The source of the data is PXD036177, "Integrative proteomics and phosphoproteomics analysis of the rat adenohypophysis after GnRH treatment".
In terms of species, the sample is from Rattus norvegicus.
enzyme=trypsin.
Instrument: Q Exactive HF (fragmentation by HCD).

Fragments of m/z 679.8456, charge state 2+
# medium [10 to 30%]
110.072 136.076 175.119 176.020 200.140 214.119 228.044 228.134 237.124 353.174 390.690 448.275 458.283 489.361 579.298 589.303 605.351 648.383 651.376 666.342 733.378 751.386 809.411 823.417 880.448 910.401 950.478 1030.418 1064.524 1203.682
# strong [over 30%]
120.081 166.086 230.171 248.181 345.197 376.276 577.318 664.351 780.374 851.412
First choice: [+229.1629]-DAYSGGAVNLY - 0.99
Mods: a TMT 6/10/11-plex tag on the N-terminus | Chemical formula: C58[13C]4H92N13[15N]O20 | Calculated mass: 1357.6717 Da | Precursor mass error: +3.6 ppm | Matched intensity: 39% | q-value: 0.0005 | Species: Rattus norvegicus | Observed mass: 1357.677 Da | Peptide ends: one end was not made by the enzyme | Residues whose order the peaks leave open: A2-Y3, S4-G6, L10-Y11
Peak assignments: imm(Y) 136.076, int GAV 228.134, whole tag 230.171, b1 345.197, b3 579.298, b6 780.374, a7 823.417, b7 851.412, b8 950.478, b9 1064.524